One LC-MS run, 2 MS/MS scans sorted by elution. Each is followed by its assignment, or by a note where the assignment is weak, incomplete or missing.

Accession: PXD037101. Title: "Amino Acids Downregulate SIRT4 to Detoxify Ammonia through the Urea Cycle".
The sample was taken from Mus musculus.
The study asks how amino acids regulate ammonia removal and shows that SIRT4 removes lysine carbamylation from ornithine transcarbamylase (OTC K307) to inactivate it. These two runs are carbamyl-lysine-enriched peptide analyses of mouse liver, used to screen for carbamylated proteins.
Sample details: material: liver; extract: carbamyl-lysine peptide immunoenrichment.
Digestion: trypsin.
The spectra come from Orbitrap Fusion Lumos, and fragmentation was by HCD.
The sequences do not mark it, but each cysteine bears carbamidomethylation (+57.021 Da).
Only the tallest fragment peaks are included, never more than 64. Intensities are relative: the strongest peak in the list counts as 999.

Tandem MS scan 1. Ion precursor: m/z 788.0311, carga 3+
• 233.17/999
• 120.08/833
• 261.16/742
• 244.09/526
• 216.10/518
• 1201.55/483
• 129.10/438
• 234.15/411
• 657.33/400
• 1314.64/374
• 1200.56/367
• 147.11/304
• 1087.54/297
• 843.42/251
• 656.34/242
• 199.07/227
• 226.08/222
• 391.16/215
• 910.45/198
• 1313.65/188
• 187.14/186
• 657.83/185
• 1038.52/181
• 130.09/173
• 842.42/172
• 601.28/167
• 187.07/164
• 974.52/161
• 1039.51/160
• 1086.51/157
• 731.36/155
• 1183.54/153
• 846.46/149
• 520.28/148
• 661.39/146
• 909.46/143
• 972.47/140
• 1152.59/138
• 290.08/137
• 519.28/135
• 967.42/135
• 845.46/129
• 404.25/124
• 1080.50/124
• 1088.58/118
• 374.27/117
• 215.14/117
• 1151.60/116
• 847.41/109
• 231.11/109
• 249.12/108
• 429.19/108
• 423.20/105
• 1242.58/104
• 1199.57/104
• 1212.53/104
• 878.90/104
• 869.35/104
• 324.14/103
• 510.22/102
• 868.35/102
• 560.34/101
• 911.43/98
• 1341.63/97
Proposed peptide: NEFTLGEECELETM(ox)TGEKVK as its M+2 isotope (prob. 0.90)
Calculated monoisotopic mass: 2359.0559 Da
What each peak is:
• 233.17/999 ?
• 120.08/833 Imm-F
• 261.16/742 ?
• 244.09/526 b2
• 216.10/518 a2
• 1201.55/483 ?
• 129.10/438 y1-18
• 234.15/411 ?
• 657.33/400 ?
• 1314.64/374 ?
• 1200.56/367 ?
• 147.11/304 y1
• 1087.54/297 ?
• 843.42/251 ?
• 656.34/242 ?
• 199.07/227 ?
• 226.08/222 b2-18
• 391.16/215 b3
• 910.45/198 ?
• 1313.65/188 ?
• 187.14/186 ?
• 657.83/185 ?
• 1038.52/181 y9
• 130.09/173 y1-17
• 842.42/172 ?
• 601.28/167 ?
• 187.07/164 ?
• 974.52/161 y9-64
• 1039.51/160 ?
• 1086.51/157 ?
• 731.36/155 ?
• 1183.54/153 ?
• 846.46/149 ?
• 520.28/148 ?
• 661.39/146 y6
• 909.46/143 y8
• 972.47/140 ?
• 1152.59/138 ?
• 290.08/137 ?
• 519.28/135 ?
• 967.42/135 ?
• 845.46/129 ?
• 404.25/124 ?
• 1080.50/124 ?
• 1088.58/118 ?
• 374.27/117 y3
• 215.14/117 ?
• 1151.60/116 y10
• 847.41/109 ?
• 231.11/109 ?
• 249.12/108 ?
• 429.19/108 ?
• 423.20/105 ?
• 1242.58/104 ?
• 1199.57/104 ?
• 1212.53/104 ?
• 878.90/104 ?
• 869.35/104 ?
• 324.14/103 ?
• 510.22/102 ?
• 868.35/102 ?
• 560.34/101 y5
• 911.43/98 ?
• 1341.63/97 ?

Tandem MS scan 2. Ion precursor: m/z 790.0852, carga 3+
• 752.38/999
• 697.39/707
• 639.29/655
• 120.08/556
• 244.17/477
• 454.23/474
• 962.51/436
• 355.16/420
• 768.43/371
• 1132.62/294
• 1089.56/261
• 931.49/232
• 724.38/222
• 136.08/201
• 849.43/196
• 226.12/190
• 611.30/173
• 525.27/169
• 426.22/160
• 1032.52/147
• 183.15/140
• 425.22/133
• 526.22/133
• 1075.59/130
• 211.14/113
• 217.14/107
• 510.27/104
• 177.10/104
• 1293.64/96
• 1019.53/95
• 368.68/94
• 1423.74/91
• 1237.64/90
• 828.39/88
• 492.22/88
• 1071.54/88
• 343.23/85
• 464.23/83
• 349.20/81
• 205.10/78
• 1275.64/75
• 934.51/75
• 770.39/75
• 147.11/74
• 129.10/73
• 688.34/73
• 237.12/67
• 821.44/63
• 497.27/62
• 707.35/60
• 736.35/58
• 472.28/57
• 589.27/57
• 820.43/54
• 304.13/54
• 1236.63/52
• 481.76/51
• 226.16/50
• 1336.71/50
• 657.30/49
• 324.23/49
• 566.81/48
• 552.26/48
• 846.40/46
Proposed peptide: no peptide assigned